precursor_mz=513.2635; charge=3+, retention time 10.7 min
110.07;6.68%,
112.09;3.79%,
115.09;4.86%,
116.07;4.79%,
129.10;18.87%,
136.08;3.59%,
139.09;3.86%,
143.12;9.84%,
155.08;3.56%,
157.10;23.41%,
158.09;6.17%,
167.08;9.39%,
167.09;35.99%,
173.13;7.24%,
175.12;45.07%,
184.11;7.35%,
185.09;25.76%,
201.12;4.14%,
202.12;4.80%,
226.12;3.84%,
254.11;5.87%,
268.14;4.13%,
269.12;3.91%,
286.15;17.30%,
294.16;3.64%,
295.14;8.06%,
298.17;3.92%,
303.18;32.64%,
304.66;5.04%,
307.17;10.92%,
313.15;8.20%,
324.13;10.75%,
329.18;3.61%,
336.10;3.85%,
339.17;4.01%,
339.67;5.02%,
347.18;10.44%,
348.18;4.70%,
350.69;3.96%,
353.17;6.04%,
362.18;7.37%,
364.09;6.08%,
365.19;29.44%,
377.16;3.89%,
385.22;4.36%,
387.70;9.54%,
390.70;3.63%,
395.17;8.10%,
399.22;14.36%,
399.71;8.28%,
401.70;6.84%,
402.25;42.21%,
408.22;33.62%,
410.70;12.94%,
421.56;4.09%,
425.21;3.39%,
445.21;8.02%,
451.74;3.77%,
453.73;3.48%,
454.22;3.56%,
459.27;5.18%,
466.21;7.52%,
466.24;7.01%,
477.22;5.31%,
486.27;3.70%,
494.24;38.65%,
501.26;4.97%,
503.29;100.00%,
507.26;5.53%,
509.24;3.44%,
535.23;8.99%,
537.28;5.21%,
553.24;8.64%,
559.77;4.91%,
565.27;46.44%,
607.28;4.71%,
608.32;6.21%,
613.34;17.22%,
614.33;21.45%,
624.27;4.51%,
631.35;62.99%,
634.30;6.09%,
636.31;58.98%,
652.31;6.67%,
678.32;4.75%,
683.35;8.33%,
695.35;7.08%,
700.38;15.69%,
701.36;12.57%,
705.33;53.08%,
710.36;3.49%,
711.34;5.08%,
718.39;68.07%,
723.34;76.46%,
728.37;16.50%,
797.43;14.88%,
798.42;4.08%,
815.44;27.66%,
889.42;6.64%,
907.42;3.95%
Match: AVH[Carbamidomethyl]EAASPSQTVQR (weak, 45%); [Carbamidomethyl]-AVHEAASPSQTVQR (very weak, 30%)
Positional isomers that this scan does not fully resolve.
Fragment matches under the best match:
mz,ion
175.12,y1 +R
303.18,y2 +Q
402.25,y3 +V
503.29,y4 +T
631.35,y5 +Q
718.39,y6 +S
815.44,y7 +P
408.22,y7++
451.74,y8++ +S
365.19,b3 +AVH[Carbamidomethyl]
494.24,b4 +E
565.27,b5 +A
636.31,b6 +A
723.34,b7 +S
362.18,b7++
410.70,b8++ +P
907.42,b9 +S
454.22,b9++
158.09,y1-NH3
286.15,y2-NH3
385.22,y3-NH3
486.27,y4-NH3
613.34,y5-H2O
614.33,y5-NH3
307.17,y5-H2O++
700.38,y6-H2O
701.36,y6-NH3
350.69,y6-H2O++
797.43,y7-H2O
798.42,y7-NH3
399.22,y7-H2O++
399.71,y7-NH3++
347.18,b3-H2O
705.33,b7-H2O
353.17,b7-H2O++
401.70,b8-H2O++
889.42,b9-H2O
445.21,b9-H2O++
509.24,b10-H2O++
559.77,b11-H2O++
143.12,a2
466.24,a4
537.28,a5
608.32,a6
695.35,a7
507.26,precursor-H2O+++
157.10,internal SP-CO
167.08,internal SP-H2O
173.13,internal TV-CO
185.09,internal SP
201.12,internal TV
294.16,internal VH[Carbamidomethyl]
295.14,internal PSQ-H2O
313.15,internal PSQ
324.13,internal H[Carbamidomethyl]E
329.18,internal QTV
377.16,internal H[Carbamidomethyl]EA-H2O
395.17,internal H[Carbamidomethyl]EA
466.21,internal H[Carbamidomethyl]EAA
110.07,H immonium
112.09,R-NH3 immonium

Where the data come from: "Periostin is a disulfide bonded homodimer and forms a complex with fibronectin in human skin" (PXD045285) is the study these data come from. This one is from Homo sapiens. Peptides were generated by digestion with trypsin. Acquired on Orbitrap Eclipse with HCD.